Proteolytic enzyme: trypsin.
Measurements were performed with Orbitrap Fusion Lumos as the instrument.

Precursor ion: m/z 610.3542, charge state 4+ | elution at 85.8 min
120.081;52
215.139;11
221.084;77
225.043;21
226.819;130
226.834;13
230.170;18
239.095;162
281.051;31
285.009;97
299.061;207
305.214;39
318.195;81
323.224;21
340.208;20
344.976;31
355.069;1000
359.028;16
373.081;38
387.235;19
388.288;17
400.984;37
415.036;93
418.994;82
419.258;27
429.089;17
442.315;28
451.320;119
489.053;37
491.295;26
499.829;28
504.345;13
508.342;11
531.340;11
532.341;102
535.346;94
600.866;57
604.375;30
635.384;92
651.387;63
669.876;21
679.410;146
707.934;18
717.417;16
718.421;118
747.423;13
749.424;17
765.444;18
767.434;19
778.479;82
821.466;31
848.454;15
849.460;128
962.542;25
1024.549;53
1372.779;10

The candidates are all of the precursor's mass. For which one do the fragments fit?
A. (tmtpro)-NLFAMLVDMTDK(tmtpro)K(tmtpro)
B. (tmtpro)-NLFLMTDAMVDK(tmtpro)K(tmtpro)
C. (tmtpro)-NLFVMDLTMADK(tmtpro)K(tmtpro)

C, (tmtpro)-NLFVMDLTMADK(tmtpro)K(tmtpro). Matches (b and y ions) = 6 for A, 6 for B and 13 for C.

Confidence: 99%
Peak identities:
b3+	679.41
y1+	451.32
b2+	532.34
y4++	535.35
b4+	778.48
y6++	651.39
y5++	600.87
b6+	1024.55
immonium F	120.08
intact tag	305.21
y3++	499.83
y2++	442.32
b1+	419.26
y8++	765.44
y7++	707.93
a2+	504.35